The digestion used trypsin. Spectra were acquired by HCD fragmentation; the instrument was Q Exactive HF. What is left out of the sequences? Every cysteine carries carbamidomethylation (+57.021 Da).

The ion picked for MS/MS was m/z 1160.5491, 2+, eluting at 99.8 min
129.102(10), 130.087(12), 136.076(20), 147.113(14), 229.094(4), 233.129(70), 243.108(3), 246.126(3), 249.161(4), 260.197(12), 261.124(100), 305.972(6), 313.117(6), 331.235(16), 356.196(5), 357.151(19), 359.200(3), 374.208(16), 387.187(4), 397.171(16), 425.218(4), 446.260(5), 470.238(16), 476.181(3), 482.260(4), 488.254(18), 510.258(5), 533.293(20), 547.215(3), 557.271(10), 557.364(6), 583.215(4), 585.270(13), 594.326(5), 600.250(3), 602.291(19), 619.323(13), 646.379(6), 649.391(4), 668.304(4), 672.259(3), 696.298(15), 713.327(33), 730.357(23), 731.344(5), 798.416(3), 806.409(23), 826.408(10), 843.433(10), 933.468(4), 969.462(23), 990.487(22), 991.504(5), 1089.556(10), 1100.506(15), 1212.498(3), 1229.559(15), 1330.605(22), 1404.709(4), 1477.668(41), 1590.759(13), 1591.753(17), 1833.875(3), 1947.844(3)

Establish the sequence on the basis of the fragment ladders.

Taking the precursor at m/z 1160.5491 with its charge of 2+, we get a neutral mass of 2319.084 Da.

Series: y; read from: C-terminus; start: water plus a proton (19.018):
y1 147.113: +128.095 = K
y2 260.197: +113.084 = L/I
y3 331.235: +71.038 = A
y4 446.260: +115.025 = D
y5 533.293: +87.033 = S
y6 646.379: +113.086 = L/I
y7 806.409: +160.030 = C(+57.02)
y8 969.462: +163.053 = Y
y9 1100.506: +131.044 = M
y10 1229.559: +129.053 = E
y11 1330.605: +101.046 = T
y12 1477.668: +147.063 = F
y13 1590.759: +113.091 = L/I
Step from the final y ion to the whole peptide (MH+): 729.33 = a gap of unknown composition

b ladder, read from the N-terminal end, beginning with a proton (1.007):
b2 261.124: +260.117 = a gap (could be L/I + M(+15.99), or P + Y, in either order)
b3 374.208: +113.084 = L/I
b4 488.254: +114.046 = N
b5 602.291: +114.037 = N
b6 730.357: +128.066 = Q
b7 843.433: +113.076 = L/I

Together the steps give <260.117>LNNQLFTEMYCLSDALK, with each open stretch written as its mass. Any L could be I.

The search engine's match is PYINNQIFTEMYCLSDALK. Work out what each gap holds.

260.117 = PY (calculated 260.116)
Calculated mass 2319.092 Da; observed 2319.084 Da.

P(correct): 0.99
Assigned peaks: y1-H2O = 129.10; y1-NH3 = 130.09; immonium Y = 136.08; y1 = 147.11; NN internal = 229.09; a2 = 233.13; b2-H2O = 243.11; y2 = 260.20; b2 = 261.12; y3 = 331.24; b3-H2O = 356.20; NNQ internal = 357.15; b3 = 374.21; LSDA internal = 387.19; y4 = 446.26; b4-H2O = 470.24; CLSD internal = 476.18; b4 = 488.25; y5 = 533.29; b5-NH3 = 585.27; b5 = 602.29; y6 = 646.38; b6-NH3 = 713.33; b6 = 730.36; y7 = 806.41; b7-NH3 = 826.41; b7 = 843.43; y8 = 969.46; y9 = 1100.51; y10 = 1229.56; y11 = 1330.61; y12 = 1477.67; y13 = 1590.76; y13 isotope = 1591.75